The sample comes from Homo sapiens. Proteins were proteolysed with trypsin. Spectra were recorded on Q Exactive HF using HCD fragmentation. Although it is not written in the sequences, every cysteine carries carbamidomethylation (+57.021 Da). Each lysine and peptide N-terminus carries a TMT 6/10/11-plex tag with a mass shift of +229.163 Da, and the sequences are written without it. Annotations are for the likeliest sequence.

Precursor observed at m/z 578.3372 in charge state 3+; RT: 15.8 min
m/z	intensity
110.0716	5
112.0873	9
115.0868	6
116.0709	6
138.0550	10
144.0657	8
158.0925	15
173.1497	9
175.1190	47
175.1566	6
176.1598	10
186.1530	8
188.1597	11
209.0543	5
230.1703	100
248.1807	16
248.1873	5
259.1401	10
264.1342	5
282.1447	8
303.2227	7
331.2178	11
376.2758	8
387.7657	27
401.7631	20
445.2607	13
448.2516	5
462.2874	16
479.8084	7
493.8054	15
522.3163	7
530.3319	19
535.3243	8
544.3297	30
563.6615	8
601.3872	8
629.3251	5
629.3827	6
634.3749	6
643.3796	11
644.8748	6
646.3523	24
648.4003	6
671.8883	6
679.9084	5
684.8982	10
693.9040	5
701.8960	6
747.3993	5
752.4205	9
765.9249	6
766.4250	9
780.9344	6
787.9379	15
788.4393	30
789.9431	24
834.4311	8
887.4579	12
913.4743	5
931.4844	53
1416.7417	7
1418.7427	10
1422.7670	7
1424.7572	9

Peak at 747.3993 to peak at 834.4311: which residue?
The gap is 87.0318, which matches serine (S), residue mass 87.0320.

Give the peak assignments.
y(1) 175.1190
y(4) 448.2516
y(6) 646.3523
y(7) 747.3993
y(8) 834.4311
y(9) 931.4844
y(10)²⁺ 644.8748
y(11)²⁺ 701.8960
b(1) 331.2178
b(2) 445.2607
b(3)²⁺ 401.7631
b(5)²⁺ 493.8054
b(6)²⁺ 544.3297
b(8)²⁺ 643.3796
b(9)²⁺ 693.9040
y(1)-NH3 158.0925
y(2)-NH3 259.1401
y(6)-NH3 629.3251
y(9)-H2O 913.4743
b(6)-H2O²⁺ 535.3243
b(8)-H2O²⁺ 634.3749
b(9)-H2O²⁺ 684.8982
a(1) 303.2227
Imm-R-NH3 112.0873
whole tag 230.1703

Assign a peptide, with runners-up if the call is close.
TNKPSTPTTATR [99%]

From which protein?
Spastin (SPAST, Q9UBP0), residues 298 to 309.

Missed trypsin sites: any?
Missed cleavages: none.